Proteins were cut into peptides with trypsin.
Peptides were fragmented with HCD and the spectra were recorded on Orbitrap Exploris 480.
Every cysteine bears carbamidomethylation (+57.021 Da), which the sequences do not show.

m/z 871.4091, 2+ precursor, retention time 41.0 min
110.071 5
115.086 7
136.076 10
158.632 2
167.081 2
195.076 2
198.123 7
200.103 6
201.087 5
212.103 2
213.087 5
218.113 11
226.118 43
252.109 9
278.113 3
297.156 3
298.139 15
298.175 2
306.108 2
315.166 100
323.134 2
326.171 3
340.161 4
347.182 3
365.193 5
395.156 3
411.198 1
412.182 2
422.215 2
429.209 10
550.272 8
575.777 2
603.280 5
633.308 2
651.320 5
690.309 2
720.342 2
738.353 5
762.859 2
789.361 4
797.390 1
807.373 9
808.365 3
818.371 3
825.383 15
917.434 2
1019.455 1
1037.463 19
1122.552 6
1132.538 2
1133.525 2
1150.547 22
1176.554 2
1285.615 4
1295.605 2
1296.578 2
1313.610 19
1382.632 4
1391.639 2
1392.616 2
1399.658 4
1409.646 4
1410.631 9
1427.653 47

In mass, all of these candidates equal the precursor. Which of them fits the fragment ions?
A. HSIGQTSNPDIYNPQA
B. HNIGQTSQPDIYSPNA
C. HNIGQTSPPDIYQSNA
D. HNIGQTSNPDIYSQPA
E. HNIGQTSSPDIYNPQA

E - HNIGQTSSPDIYNPQA.

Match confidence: 0.99
Ions assigned: {"110.07": "immonium H", "136.08": "immonium Y", "198.12": "internal-PQ-CO", "200.10": "y(2)-H2O+", "201.09": "y(2)-NH3+", "212.10": "internal-NP", "213.09": "internal-PD", "218.11": "y(2)+", "226.12": "internal-PQ", "252.11": "b(2)+", "278.11": "internal-YN", "297.16": "y(3)-H2O+", "298.14": "y(3)-NH3+", "315.17": "y(3)+", "326.17": "internal-PDI", "340.16": "internal-NPQ", "347.18": "b(3)-H2O+", "365.19": "b(3)+", "411.20": "y(4)-H2O+", "412.18": "y(4)-NH3+", "422.22": "b(4)+", "429.21": "y(4)+", "550.27": "b(5)+", "575.78": "b(11)++", "603.28": "internal-PDIYN", "633.31": "b(6)-H2O+", "651.32": "b(6)+", "720.34": "b(7)-H2O+", "738.35": "b(7)+", "762.86": "b(14)++", "797.39": "a(8)+", "807.37": "b(8)-H2O+", "808.37": "b(8)-NH3+", "818.37": "b(15)-NH3++", "825.38": "b(8)+", "917.43": "y(8)+", "1019.46": "b(10)-H2O+", "1037.46": "b(10)+", "1122.55": "a(11)+", "1132.54": "b(11)-H2O+", "1133.53": "b(11)-NH3+", "1150.55": "b(11)+", "1285.62": "a(12)+", "1295.61": "b(12)-H2O+", "1296.58": "b(12)-NH3+", "1313.61": "b(12)+", "1399.66": "a(13)+", "1409.65": "b(13)-H2O+", "1410.63": "b(13)-NH3+", "1427.65": "b(13)+"}